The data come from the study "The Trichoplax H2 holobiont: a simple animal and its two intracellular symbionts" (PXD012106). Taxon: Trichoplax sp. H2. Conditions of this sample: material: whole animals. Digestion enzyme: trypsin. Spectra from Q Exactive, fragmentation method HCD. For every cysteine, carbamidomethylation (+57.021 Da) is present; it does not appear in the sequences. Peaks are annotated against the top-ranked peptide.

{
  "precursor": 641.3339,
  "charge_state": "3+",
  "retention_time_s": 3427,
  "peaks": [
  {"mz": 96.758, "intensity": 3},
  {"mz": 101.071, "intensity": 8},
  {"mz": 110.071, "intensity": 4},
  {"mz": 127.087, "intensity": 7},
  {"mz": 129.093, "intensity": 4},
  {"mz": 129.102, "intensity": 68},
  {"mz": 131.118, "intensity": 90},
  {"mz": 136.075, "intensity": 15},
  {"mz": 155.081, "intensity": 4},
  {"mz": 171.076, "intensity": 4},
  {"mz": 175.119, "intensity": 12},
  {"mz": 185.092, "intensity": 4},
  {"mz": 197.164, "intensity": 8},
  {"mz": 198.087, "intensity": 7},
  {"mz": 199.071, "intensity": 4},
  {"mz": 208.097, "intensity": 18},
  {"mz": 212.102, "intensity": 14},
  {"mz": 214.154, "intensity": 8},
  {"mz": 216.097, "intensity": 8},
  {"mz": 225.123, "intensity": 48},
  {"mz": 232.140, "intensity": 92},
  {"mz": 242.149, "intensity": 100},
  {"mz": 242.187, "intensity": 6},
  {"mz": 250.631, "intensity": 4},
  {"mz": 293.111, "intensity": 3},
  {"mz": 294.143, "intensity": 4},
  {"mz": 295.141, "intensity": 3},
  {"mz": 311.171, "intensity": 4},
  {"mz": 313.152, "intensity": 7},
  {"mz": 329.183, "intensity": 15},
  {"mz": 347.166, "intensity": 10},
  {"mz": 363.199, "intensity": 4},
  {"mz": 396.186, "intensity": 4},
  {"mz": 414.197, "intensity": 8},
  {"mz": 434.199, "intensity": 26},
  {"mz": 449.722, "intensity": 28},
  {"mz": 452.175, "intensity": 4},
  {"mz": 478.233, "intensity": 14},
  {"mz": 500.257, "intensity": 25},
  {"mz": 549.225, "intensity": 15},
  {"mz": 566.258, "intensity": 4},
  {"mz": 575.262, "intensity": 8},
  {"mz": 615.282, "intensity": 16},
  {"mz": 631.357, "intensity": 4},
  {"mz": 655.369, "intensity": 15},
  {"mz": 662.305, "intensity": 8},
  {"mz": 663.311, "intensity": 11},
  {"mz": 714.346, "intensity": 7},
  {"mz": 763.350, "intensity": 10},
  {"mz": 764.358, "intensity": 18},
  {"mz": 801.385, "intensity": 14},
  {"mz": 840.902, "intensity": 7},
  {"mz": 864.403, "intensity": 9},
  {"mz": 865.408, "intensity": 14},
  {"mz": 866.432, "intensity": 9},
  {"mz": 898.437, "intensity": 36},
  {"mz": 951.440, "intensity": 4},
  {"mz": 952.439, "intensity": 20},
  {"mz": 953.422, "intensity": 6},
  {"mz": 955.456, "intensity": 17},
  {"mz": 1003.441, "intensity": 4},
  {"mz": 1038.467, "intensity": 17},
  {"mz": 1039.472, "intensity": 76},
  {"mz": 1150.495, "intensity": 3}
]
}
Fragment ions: y1 at 175.119 | y3 at 363.199 | y4 at 500.257 | y4²⁺ at 250.631 | y5 at 615.282 | y6 at 714.346 | y7 at 801.385 | y8 at 898.437 | y8²⁺ at 449.722 | y9 at 955.456 | y9²⁺ at 478.233 | y17²⁺ at 840.902 | b2 at 242.187 | b7 at 655.369 | y10-NH3 at 1039.472 | TPN-H2O internal at 295.141 | TPN internal at 313.152 | TPNT internal at 414.197 | imm(H) at 110.071
Peptide: KIGPTGTPNTGPSVDHTSR (prob. 0.90)
Modifications: none
Theoretical neutral mass: 1920.9654 Da
Mass error: +7.5 ppm
Share of listed intensity explained: 29%
Protein match: MAM and LDL-receptor class A domain-containing protein 1 (TRIADDRAFT_59472, B3S5T8)
Residues the ladder does not order: K1-I2, G3-T7, P8-T10, T17-S18